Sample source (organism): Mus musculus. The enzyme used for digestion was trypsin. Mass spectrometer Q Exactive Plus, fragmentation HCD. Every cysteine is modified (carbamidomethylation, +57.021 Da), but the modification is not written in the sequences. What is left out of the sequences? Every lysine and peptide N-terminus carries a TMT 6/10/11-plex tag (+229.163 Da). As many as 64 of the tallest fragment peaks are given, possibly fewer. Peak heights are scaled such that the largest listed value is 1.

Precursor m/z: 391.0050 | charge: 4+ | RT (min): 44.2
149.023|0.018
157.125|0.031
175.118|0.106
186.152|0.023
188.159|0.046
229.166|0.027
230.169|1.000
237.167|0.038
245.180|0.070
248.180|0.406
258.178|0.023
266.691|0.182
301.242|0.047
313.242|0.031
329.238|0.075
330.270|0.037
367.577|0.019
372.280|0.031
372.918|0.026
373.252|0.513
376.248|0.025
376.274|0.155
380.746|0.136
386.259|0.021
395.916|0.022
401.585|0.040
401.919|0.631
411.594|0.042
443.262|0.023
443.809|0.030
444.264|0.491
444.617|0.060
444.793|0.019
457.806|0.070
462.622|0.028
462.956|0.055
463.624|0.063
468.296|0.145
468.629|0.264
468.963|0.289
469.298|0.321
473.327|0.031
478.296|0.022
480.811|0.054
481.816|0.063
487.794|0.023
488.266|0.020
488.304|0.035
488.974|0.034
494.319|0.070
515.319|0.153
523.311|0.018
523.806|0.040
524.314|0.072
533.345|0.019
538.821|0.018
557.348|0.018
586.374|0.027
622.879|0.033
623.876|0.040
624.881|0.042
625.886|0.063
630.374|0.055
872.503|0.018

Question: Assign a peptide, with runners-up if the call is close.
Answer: {"VDIKDRK": "near certain"}

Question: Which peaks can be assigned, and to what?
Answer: 230.169 intact tag, 258.178 y(2)-NH3++, 266.691 y(2)++, 301.242 a(1), 329.238 b(1), 373.252 y(5)+++, 376.274 y(1), 395.916 b(6)+++, 411.594 y(6)+++, 444.264 b(2), 457.806 b(4)++, 494.319 y(4)-NH3++, 515.319 b(5)++, 557.348 b(3), 586.374 int DIK, 630.374 y(3)-NH3

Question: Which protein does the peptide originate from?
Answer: GTP-binding nuclear protein Ran (Ran, P62827), residues 124 to 130.

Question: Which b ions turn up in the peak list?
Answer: b1, b2, b3, b4, b5 and b6.

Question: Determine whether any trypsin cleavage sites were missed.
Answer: 2, after K4 and R6.